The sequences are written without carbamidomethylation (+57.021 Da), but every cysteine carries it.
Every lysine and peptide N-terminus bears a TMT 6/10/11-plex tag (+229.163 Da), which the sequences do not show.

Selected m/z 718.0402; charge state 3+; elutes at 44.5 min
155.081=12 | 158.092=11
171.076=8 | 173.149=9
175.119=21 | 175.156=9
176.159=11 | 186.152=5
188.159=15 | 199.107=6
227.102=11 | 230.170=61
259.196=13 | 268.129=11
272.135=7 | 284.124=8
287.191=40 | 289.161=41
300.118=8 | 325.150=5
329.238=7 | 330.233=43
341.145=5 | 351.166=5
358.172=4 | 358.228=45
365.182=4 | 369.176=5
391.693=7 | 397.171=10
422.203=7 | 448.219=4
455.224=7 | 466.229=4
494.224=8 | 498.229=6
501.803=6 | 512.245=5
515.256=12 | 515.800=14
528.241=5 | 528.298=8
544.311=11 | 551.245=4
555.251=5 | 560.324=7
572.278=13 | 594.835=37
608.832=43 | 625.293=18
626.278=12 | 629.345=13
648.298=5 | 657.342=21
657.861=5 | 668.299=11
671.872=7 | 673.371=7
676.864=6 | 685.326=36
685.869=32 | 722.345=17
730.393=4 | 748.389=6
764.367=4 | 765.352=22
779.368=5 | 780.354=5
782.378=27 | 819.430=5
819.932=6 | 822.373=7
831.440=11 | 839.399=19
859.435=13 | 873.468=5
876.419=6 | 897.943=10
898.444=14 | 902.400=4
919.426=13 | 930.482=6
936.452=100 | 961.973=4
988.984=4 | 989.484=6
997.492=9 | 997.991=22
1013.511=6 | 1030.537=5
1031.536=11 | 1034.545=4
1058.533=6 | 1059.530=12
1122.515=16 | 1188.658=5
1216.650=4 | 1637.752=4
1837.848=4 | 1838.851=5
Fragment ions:
| m/z | ion |
|---|---|
| 175.119 | y1 +R |
| 289.161 | y3 +GG |
| 515.256 | y5 +PE |
| 572.278 | y6 +G |
| 685.326 | y7 +P[Oxidation] |
| 782.378 | y8 +P |
| 391.693 | y8^2 |
| 839.399 | y9 +G |
| 748.389 | y13^2 |
| 897.943 | y16^2 +P[Oxidation]GE |
| 287.191 | b1 +G |
| 358.228 | b2 +A |
| 528.298 | b4 +P[Oxidation]G |
| 657.342 | b5 +E |
| 685.869 | b10^2 |
| 819.430 | b13^2 +PP[Oxidation]G |
| 158.092 | y1-17 |
| 272.135 | y3-17 |
| 498.229 | y5-17 |
| 555.251 | y6-17 |
| 668.299 | y7-17 |
| 764.367 | y8-18 |
| 765.352 | y8-17 |
| 822.373 | y9-17 |
| 676.864 | b10-18^2 |
| 859.435 | b14-17^2 |
| 259.196 | a1 |
| 330.233 | a2 |
| 629.345 | a5 |
| 268.129 | internal-P[Oxidation]GP |
| 284.124 | internal-GPE |
| 300.118 | internal-P[Oxidation]GE |
| 325.150 | internal-GPP[Oxidation]G |
| 341.145 | internal-GPEG |
| 365.182 | internal-PP[Oxidation]GP |
| 397.171 | internal-EP[Oxidation]GP |
| 494.224 | internal-PP[Oxidation]GPE |
| 551.245 | internal-PP[Oxidation]GPEG |
| 673.371 | internal-EKGE |
| 230.170 | whole tag |
| 819.932 | b13^2 M+1 |
| 898.444 | y16^2 M+1 |
Ranked matches:
1) GAP[Oxidation]GEKGEP[Oxidation]GPP[Oxidation]GPEGGR, 0.75
Observed mass: 2151.099 Da

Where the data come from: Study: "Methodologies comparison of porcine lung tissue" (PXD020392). Material from Sus scrofa domesticus was analysed. The sample was digested using trypsin. The mass spectrometer used was Orbitrap Fusion Lumos, with HCD as the fragmentation method.